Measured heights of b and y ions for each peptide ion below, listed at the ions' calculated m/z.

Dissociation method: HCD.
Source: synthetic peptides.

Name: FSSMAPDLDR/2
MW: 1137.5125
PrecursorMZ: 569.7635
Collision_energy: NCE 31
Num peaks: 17
175.1190 73 y1
235.1077 34 b2
290.1459 5 y2
308.1585 11 y5++
322.1397 18 b3
343.6770 1 y6++
403.2299 29 y3
409.1973 17 y7++
453.1802 1 b4
518.2569 8 y4
615.3097 100 y5
686.3468 44 y6
817.3873 20 y7
849.3811 1 b8
904.4193 43 y8
964.4081 1 b9
991.4513 23 y9

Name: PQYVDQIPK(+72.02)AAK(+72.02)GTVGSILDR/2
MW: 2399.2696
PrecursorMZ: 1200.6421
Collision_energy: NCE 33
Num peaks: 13
175.1190 100 y1
226.1186 77 b2
389.1819 72 b3
488.2504 31 b4
603.2773 31 b5
660.3675 10 y6
731.3359 16 b6
742.3932 10 b12++
917.5051 11 y9
1117.6212 17 y10
1141.5887 25 b9
1188.6583 17 y11
1556.8643 44 y14

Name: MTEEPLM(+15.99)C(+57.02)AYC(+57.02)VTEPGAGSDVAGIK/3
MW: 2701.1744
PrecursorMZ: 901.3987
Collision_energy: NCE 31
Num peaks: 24
147.1128 79 y1
159.1128 2 y3++
233.0954 5 b2
244.1656 2 y5++
260.1969 3 y2
317.2183 6 y3
362.1380 13 b3
388.2554 7 y4
409.2243 5 y9++
486.2614 67 y11++
487.3239 5 y5
491.1806 17 b4
550.7828 2 y12++
602.3508 3 y6
730.8561 8 y15++
817.4414 20 y9
848.3528 8 b7
874.4629 22 y10
971.5156 100 y11
1001.4394 9 y19++
1008.3835 2 b8
1100.5582 4 y12
1201.6060 19 y13
1602.6307 1 b13

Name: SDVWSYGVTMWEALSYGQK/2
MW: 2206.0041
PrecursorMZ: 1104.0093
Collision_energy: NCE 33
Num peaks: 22
147.1128 19 y1
203.0663 24 b2
275.1714 6 y2
302.1347 50 b3
332.1928 47 y3
488.2140 31 b4
495.2562 58 y4
575.2460 21 b5
582.2882 100 y5
695.3723 43 y6
738.3093 4 b6
766.4094 57 y7
795.3308 12 b7
894.3992 7 b8
895.4520 48 y8
1081.5312 63 y9
1212.5718 37 y10
1313.6195 80 y11
1412.6879 18 y12
1469.7094 59 y13
1632.7727 21 y14
1719.8047 18 y15

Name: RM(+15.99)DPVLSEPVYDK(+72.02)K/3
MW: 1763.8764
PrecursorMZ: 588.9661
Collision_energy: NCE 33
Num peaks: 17
147.1128 71 y1
347.2289 52 y2
364.6916 4 b6++
408.2076 5 b7++
411.2238 42 y6++
419.1707 34 b3
462.2558 18 y3
516.2235 19 b4
615.2919 93 b5
625.3192 59 y4
724.3876 23 y5
728.3760 33 b6
815.4080 12 b7
821.4404 100 y6
944.4506 28 b8
950.4829 8 y7
1037.5150 13 y8

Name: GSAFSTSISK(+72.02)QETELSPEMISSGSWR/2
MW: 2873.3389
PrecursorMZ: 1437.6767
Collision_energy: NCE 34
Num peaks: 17
175.1190 14 y1
216.0979 12 b3
363.1663 12 b4
450.1983 14 b5
505.2518 22 y4
592.2838 23 y5
679.3158 77 y6
751.3621 10 b8
792.3999 19 y7
923.4404 20 y8
1149.5358 100 y10
1236.5677 82 y11
1349.6519 23 y12
1478.6945 14 y13
1579.7421 28 y14
1708.7847 11 y15
1836.8433 16 y16

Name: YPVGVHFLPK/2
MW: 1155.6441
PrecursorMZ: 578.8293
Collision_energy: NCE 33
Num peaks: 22
147.1128 18 y1
244.1656 100 y2
261.1234 34 b2
321.1921 2 y5++
327.1739 3 b6++
357.2496 12 y3
360.1918 6 b3
370.7263 1 y6++
399.2371 5 y7++
400.7081 4 b7++
417.2133 5 b4
448.7713 13 y8++
497.2976 77 y9++
504.3181 10 y4
516.2817 3 b5
641.3770 20 y5
740.4454 4 y6
797.4669 67 y7
800.4090 17 b7
896.5353 48 y8
913.4930 21 b8
993.5880 14 y9